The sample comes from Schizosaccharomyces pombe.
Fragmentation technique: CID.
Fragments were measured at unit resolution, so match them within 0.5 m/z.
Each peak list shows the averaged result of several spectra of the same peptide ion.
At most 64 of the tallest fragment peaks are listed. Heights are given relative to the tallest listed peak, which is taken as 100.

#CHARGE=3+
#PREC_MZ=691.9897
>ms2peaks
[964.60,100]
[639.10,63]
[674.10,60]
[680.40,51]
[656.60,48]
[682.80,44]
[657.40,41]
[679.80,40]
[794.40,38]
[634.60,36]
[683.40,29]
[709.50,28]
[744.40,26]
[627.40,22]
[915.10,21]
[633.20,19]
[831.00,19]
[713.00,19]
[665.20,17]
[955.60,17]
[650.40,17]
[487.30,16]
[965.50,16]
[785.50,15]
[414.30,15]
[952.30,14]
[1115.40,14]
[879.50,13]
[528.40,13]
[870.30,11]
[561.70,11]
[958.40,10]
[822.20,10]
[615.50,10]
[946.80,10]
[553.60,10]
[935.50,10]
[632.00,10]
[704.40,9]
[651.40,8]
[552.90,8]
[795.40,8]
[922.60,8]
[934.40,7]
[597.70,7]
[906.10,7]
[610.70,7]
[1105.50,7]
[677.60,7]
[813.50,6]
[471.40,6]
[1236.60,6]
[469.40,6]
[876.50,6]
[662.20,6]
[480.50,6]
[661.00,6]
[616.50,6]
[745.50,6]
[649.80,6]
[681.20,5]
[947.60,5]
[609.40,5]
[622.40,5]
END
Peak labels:
- 414.30: y4
- 528.40: y5
- 657.40: y6
- 744.40: y7
- 480.50: y9++
- 561.70: y10++
- 713.00: y13++
- 794.40: y14++
- 958.40: y18++
- 487.30: b6
- 650.40: b7
- 1115.40: b11
- 709.50: b14++
- 831.00: b16++
- 964.60: b19++
- 552.90: y10-H2O++
- 785.50: y14-H2O++
- 934.40: b10-H2O
- 955.60: b19-H2O++
- 622.40: a7
- 879.50: y16++ or b17++
- 915.10: y17++ or b18++
- 651.40: b7 isotope
- 745.50: y7 isotope
What it could be: {"ASSAGLYC[+57.0215]AAYSQSENPAVK": 0.99}
Chemical formula: C88H136N24O32S; From protein: Protein phosphatase PP2A regulatory subunit A (paa1, Q9UT08); Organism: Schizosaccharomyces pombe; Residues whose order the peaks leave open: A1-S2, S3-L6, C8-A10, S12-Q13, P17-V19